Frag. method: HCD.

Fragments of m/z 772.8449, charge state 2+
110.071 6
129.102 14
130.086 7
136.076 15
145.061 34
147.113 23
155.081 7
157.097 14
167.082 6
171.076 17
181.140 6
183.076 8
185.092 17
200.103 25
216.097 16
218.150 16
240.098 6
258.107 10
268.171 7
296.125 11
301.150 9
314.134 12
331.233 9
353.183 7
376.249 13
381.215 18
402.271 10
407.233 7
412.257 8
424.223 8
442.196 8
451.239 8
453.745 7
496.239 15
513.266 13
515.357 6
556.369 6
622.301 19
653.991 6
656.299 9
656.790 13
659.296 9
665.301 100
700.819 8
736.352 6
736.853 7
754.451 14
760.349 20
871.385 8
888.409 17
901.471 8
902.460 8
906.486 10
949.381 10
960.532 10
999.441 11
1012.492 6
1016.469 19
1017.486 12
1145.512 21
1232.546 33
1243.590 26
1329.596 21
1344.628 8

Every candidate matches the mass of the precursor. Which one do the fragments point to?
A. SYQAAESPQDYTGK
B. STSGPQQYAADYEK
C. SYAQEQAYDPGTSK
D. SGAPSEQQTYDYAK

It is D, SGAPSEQQTYDYAK. Ion types: b and y; matched: 1 for A, 1 for B, 1 for C and 14 for D.

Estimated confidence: secure
Assignments:
  129.102 y1-H2O
  130.086 y1-NH3
  136.076 imm. Y
  145.061 b2
  147.113 y1
  157.097 internal PS-CO
  167.082 internal PS-H2O
  185.092 internal PS
  216.097 b3
  218.150 y2
  240.098 internal EQ-H2O
  258.107 internal EQ
  296.125 internal PSE-H2O
  314.134 internal PSE
  381.215 y3
  442.196 internal PSEQ
  496.239 y4
  656.299 y11-H2O++
  656.790 y11-NH3++
  665.301 y11++
  700.819 y12++
  760.349 y6
  871.385 y7-NH3
  888.409 y7
  999.441 y8-NH3
  1016.469 y8
  1145.512 y9
  1232.546 y10
  1329.596 y11